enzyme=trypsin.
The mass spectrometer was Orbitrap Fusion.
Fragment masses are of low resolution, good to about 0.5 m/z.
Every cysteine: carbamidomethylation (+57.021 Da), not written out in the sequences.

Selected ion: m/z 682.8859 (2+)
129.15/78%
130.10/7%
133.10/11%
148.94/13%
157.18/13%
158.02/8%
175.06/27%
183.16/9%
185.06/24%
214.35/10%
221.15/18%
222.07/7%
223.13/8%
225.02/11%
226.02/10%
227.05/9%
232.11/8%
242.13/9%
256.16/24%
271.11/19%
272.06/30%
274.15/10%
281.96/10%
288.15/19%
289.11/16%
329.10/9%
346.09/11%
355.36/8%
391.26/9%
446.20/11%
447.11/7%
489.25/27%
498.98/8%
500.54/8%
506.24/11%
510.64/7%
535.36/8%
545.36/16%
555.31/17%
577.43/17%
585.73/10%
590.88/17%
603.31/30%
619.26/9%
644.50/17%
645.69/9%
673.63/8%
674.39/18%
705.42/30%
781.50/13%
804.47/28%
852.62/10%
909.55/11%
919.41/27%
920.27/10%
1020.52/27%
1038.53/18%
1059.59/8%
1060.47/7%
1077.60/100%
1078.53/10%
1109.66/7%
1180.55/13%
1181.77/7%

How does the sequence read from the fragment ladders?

The precursor appears at m/z 682.8859 with charge 2+; its neutral mass is 1363.757 Da.

y series, C-terminal residue first, counted from water plus a proton (19.018):
y1 175.06: +156.04 = R
y2 232.11: +57.05 = G
y4 446.20: +214.09 = tentatively D + V, or L/I + T, order unknown
y5 545.36: +99.16 = V
y6 644.50: +99.14 = V
y7 781.50: +137.00 = H
y8 852.62: +71.12 = A
y9 909.55: +56.93 = G
y10 1038.53: +128.98 = E
y11 1109.66: +71.13 = A
y12 1180.55: +70.89 = A
Remainder from the last y ion to MH+: 184.21 = tentatively A + L/I, or P + S, order unknown

Reading from the N-terminal end, the b series starts at a proton (1.007):
b2 185.06: +184.05 = tentatively A + L/I, or P + S, order unknown
b3 256.16: +71.10 = A
b? 919.41: +663.25 = a gap, left open

Together the steps give <gap 184.05>AAEGAHVV<gap 214.09>GR, with each open stretch written as its mass.

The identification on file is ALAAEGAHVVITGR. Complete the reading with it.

AL weighs 184.121, for the gap of 184.05.
IT weighs 214.132, for the gap of 214.09.
Total: 1363.757 Da calculated, 1363.757 Da from the precursor.

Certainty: 0.99
Interpreted peaks: 157.18 is a(2), 175.06 is y(1), 185.06 is b(2), 232.11 is y(2), 256.16 is b(3), 391.26 is y(7)++, 446.20 is y(4), 545.36 is y(5), 555.31 is y(11)++, 590.88 is y(12)++, 644.50 is y(6), 645.69 is y(6) M+1, 781.50 is y(7), 852.62 is y(8), 909.55 is y(9), 919.41 is b(10), 920.27 is b(10) M+1, 1020.52 is y(10)-H2O, 1038.53 is y(10), 1109.66 is y(11), 1180.55 is y(12)